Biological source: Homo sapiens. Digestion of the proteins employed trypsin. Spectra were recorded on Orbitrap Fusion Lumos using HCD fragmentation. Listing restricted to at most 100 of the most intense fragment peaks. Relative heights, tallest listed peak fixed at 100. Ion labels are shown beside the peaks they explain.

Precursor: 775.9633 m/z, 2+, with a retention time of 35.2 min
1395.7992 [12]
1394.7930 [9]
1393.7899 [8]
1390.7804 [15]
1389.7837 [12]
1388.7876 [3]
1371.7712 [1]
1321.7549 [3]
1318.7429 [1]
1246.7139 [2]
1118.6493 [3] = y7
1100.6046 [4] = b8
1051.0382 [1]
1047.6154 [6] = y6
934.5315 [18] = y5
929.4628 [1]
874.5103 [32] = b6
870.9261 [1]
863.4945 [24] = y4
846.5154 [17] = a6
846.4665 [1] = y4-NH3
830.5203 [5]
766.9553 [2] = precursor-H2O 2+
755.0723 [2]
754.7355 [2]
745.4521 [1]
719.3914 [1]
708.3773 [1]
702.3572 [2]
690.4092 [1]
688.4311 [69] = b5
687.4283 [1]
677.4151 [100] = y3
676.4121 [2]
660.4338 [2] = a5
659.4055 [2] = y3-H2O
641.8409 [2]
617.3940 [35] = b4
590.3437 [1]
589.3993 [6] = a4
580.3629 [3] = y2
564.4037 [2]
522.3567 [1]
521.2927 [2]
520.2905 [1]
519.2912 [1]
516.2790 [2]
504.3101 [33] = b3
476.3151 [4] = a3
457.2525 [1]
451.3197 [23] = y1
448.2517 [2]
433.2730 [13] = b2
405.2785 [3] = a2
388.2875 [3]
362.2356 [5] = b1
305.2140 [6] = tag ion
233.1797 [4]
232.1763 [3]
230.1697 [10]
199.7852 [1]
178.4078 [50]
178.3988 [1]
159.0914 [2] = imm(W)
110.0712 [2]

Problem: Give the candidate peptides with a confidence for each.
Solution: [TMTpro]-GAAIAWPEK[TMTpro]
How sure: 0.99

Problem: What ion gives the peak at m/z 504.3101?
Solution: m/z 504.3101 is identified as b3, representing the first 3 residues (GAA), charge 1+.

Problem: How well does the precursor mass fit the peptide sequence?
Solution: The mass error is +0.4 ppm, as the calculated m/z is 775.9630.

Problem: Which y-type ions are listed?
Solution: y1, y2, y3, y4, y5, y6 and y7.

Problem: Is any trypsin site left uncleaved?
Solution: Count: 0.